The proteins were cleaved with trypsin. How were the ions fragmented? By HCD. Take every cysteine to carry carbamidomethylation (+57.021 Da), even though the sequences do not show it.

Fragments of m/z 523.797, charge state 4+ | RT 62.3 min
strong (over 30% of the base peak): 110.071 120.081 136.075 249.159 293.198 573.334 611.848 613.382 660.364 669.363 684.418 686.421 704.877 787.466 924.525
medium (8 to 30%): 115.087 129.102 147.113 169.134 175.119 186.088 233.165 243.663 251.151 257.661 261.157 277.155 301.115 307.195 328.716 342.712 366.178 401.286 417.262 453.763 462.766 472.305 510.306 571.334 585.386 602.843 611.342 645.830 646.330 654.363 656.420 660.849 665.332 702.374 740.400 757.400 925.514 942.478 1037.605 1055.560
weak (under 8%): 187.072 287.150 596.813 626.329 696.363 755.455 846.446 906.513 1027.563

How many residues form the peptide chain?
Residues: 19.

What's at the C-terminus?
Arginine, R.

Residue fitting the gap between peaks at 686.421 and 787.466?
The observed gap, 101.045, agrees with the residue mass of threonine (T), 101.048.

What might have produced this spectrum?
1. LFRPVAADGQLHTLGDLLR (0.99)

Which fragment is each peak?
H immonium at 110.07; F immonium at 120.08; y1+ at 175.12; int. GQ at 186.09; int. AD at 187.07; a2+ at 233.17; int. LH at 251.15; b4++ at 257.66; b2+ at 261.16; int. DGQ at 301.12; b5++ at 307.20; b6++ at 342.71; y3+ at 401.29; b3+ at 417.26; y8-H2O++ at 453.76; y8++ at 462.77; y9-H2O++ at 510.31; y5+ at 573.33; a5+ at 585.39; y11-H2O++ at 602.84; y17+++ at 611.34; y11++ at 611.85; b5+ at 613.38; a6+ at 656.42; y18+++ at 660.36; y12-NH3++ at 660.85; y12++ at 669.36; b6+ at 684.42; y6+ at 686.42; y13-NH3++ at 696.36; y13++ at 704.88; y14++ at 740.40; b7+ at 755.46; y7+ at 787.47; b16++ at 846.45; y8-H2O+ at 906.51; y8+ at 924.53; a10+ at 1027.56; y9+ at 1037.61; b10+ at 1055.56

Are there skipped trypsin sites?
None present.

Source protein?
Autophagy protein 5 (Atg5, Q99J83, Mus musculus), residues 202 to 220.

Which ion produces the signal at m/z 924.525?
m/z 924.525 is labelled y8+, which refers to the last 8 residues (HTLGDLLR), charge 1+.

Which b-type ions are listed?
b2, b3, b4, b5, b6, b7, b10 and b16.